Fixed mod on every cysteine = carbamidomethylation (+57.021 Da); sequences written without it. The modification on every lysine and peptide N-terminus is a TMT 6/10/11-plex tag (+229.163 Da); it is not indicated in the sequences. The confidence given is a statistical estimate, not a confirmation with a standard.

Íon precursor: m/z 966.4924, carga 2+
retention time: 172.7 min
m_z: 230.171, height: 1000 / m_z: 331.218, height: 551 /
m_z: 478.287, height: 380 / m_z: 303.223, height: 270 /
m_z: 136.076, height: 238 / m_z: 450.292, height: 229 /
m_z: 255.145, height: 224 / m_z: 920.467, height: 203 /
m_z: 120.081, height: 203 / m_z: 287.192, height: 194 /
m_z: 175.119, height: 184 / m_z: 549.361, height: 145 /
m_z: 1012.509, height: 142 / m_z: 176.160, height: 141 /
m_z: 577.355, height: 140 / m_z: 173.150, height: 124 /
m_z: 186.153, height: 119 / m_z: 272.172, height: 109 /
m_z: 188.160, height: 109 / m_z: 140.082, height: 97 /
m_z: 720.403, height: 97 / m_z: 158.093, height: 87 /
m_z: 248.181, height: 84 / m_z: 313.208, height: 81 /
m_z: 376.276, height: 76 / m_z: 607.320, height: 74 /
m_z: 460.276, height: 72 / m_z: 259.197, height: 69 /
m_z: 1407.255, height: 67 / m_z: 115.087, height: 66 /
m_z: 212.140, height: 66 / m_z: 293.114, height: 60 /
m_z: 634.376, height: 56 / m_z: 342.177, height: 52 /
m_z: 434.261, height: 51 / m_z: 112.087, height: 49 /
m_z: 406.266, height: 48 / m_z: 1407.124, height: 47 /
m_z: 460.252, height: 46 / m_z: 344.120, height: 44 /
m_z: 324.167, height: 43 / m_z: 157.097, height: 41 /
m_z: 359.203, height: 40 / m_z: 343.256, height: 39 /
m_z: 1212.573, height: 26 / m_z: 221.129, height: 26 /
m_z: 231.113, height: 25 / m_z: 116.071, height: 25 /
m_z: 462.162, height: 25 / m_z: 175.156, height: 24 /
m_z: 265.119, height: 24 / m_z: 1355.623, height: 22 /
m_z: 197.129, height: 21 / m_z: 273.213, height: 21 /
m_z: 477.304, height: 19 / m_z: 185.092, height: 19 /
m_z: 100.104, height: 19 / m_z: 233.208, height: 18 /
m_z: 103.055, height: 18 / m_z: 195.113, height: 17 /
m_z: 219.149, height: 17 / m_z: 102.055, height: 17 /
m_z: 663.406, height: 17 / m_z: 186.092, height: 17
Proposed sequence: TFVGGNDYEIFTSPR
Assignment confidence: 0.99
Modifications: only the fixed ones | Elemental formula: C85[13C]4H131N20[15N]O27 | Monoisotopic mass: 1930.9628 Da | Precursor mass error: +3.9 ppm | Cleavages seen: 11 of 14 | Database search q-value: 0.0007 | Measured neutral mass: 1930.970 Da | Order not shown by the fragments: G5-D7, Y8-E9
What each peak is:
m_z: 230.171, height: 1000, annotation: whole tag / m_z: 331.218, height: 551, annotation: b1 /
m_z: 478.287, height: 380, annotation: b2 / m_z: 303.223, height: 270, annotation: a1 /
m_z: 136.076, height: 238, annotation: immonium Y / m_z: 450.292, height: 229, annotation: a2 /
m_z: 255.145, height: 224, annotation: y2-NH3 / m_z: 920.467, height: 203, annotation: b7 /
m_z: 120.081, height: 203, annotation: immonium F / m_z: 287.192, height: 194, annotation: n/a /
m_z: 175.119, height: 184, annotation: y1 / m_z: 549.361, height: 145, annotation: a3 /
m_z: 1012.509, height: 142, annotation: y8 / m_z: 176.160, height: 141, annotation: n/a /
m_z: 577.355, height: 140, annotation: b3 / m_z: 173.150, height: 124, annotation: n/a /
m_z: 186.153, height: 119, annotation: n/a / m_z: 272.172, height: 109, annotation: y2 /
m_z: 188.160, height: 109, annotation: n/a / m_z: 140.082, height: 97, annotation: n/a /
m_z: 720.403, height: 97, annotation: y6 / m_z: 158.093, height: 87, annotation: y1-NH3 /
m_z: 248.181, height: 84, annotation: n/a / m_z: 313.208, height: 81, annotation: n/a /
m_z: 376.276, height: 76, annotation: n/a / m_z: 607.320, height: 74, annotation: y5 /
m_z: 460.276, height: 72, annotation: b2-H2O / m_z: 259.197, height: 69, annotation: n/a /
m_z: 1407.255, height: 67, annotation: n/a / m_z: 115.087, height: 66, annotation: n/a /
m_z: 212.140, height: 66, annotation: n/a / m_z: 293.114, height: 60, annotation: internal-YE /
m_z: 634.376, height: 56, annotation: b4 / m_z: 342.177, height: 52, annotation: y3-NH3 /
m_z: 434.261, height: 51, annotation: n/a / m_z: 112.087, height: 49, annotation: immonium R-NH3 /
m_z: 406.266, height: 48, annotation: n/a / m_z: 1407.124, height: 47, annotation: n/a /
m_z: 460.252, height: 46, annotation: y4 / m_z: 344.120, height: 44, annotation: internal-GGND /
m_z: 324.167, height: 43, annotation: n/a / m_z: 157.097, height: 41, annotation: internal-VG /
m_z: 359.203, height: 40, annotation: y3 / m_z: 343.256, height: 39, annotation: n/a /
m_z: 1212.573, height: 26, annotation: b9 / m_z: 221.129, height: 26, annotation: n/a /
m_z: 231.113, height: 25, annotation: n/a / m_z: 116.071, height: 25, annotation: n/a /
m_z: 462.162, height: 25, annotation: n/a / m_z: 175.156, height: 24, annotation: n/a /
m_z: 265.119, height: 24, annotation: internal-YE-CO / m_z: 1355.623, height: 22, annotation: y12 /
m_z: 197.129, height: 21, annotation: n/a / m_z: 273.213, height: 21, annotation: n/a /
m_z: 477.304, height: 19, annotation: n/a / m_z: 185.092, height: 19, annotation: internal-SP /
m_z: 100.104, height: 19, annotation: n/a / m_z: 233.208, height: 18, annotation: n/a /
m_z: 103.055, height: 18, annotation: n/a / m_z: 195.113, height: 17, annotation: n/a /
m_z: 219.149, height: 17, annotation: n/a / m_z: 102.055, height: 17, annotation: immonium E /
m_z: 663.406, height: 17, annotation: n/a / m_z: 186.092, height: 17, annotation: n/a

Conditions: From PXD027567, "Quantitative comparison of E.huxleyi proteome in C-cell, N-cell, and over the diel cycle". Sample origin: Emiliania huxleyi. Digested with trypsin. Instrument: Q Exactive HF (fragmentation by HCD).